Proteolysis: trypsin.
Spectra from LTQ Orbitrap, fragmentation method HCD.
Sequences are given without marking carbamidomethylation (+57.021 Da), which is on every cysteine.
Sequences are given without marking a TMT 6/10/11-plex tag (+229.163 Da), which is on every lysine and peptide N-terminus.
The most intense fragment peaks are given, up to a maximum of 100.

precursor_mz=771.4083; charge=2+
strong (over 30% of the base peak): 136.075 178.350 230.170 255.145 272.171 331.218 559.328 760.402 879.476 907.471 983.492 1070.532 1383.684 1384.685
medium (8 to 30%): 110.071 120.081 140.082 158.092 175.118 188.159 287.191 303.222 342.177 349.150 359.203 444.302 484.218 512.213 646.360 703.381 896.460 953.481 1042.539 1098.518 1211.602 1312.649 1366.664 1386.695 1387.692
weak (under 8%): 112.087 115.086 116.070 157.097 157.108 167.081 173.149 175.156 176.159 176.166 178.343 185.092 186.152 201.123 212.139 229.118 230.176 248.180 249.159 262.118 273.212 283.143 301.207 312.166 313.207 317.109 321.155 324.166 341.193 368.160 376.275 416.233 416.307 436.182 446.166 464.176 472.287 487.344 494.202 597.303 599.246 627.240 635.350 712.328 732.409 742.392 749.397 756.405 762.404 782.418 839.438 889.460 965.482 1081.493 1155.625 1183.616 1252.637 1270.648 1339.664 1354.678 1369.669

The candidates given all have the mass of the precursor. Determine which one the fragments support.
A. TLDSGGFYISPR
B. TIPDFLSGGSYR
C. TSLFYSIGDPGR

A, sequence TLDSGGFYISPR. The matched b and y ions number 21 for A, 5 for B and 3 for C.

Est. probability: 0.99
Peak identities: 983.492 y9, 230.170 whole tag, 907.471 b7, 760.402 b6, 559.328 b3, 136.075 imm(Y), 879.476 a7, 255.145 y2-NH3, 1070.532 b8, 331.218 b1, 272.171 y2, 120.081 imm(F), 1098.518 y10, 175.118 y1, 1042.539 a8, 303.222 a1, 1211.602 y11, 342.177 y3-NH3, 359.203 y3, 444.302 b2, 896.460 y8, 158.092 y1-NH3, 703.381 b5, 646.360 b4, 349.150 SGGF internal, 965.482 y9-H2O, 635.350 y5, 112.087 imm(R-NH3), 732.409 a6, 317.109 DSGG internal, 1183.616 b9, 472.287 y4, 416.307 a2, 157.097 SP-CO internal, 762.404 parent-H2O²⁺, 839.438 y7, 201.123 IS internal, 185.092 SP internal, 1252.637 b10-H2O, 167.081 SP-H2O internal, 1155.625 a9, 1270.648 b10, 368.160 GFY internal, 782.418 y6, 889.460 b7-H2O, 262.118 GGF internal, 157.108 y1-H2O, 742.392 b6-H2O, 229.118 LD internal, 597.303 y11-H2O²⁺, 1081.493 y10-NH3, 341.193 y3-H2O